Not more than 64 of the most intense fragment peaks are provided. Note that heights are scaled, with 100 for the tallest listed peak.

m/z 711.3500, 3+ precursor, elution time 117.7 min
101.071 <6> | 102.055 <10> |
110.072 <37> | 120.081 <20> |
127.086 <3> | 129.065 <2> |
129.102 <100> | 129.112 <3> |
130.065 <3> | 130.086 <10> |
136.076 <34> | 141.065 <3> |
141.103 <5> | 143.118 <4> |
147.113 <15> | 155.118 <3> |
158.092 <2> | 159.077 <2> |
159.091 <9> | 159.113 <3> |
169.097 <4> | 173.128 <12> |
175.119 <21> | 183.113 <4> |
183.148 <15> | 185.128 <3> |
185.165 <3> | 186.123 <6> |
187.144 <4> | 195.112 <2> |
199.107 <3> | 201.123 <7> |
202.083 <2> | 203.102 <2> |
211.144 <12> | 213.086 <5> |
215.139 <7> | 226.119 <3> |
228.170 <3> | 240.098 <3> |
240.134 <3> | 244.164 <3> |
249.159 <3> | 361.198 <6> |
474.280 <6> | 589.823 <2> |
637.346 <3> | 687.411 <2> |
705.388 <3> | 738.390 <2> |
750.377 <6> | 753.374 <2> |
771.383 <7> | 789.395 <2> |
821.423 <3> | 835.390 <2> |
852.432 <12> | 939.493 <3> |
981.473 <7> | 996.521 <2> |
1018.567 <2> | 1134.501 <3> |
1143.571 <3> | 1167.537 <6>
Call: KVLYSNM[+15.9949]LGEENTYLWR
Conf.: 90%
Runners-up: none
Modifications: oxidation on M7
Elemental formula: C96H146N24O29S
Theoretical neutral mass: 2131.0408 Da
Mass error: -5.9 ppm
Matched intensity: 29%
Organism: Homo sapiens
Order not shown by the fragments: K1-V2, L3-N6, G9-E10, E11-N12
Assigned peaks: Y immonium = 136.076, y1 = 175.119, b7 = 852.432, b2-NH3 = 211.144, E immonium = 102.055, W immonium = 159.091, y7 = 981.473, y3 = 474.280, y2 = 361.198, y9 = 1167.537, R immonium = 129.112, b6 = 705.388, y4 = 637.346, b2 = 228.170, y5 = 738.390, b7-NH3 = 835.390, y1-NH3 = 158.092

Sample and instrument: Derived from Homo sapiens. Acquired with HCD fragmentation.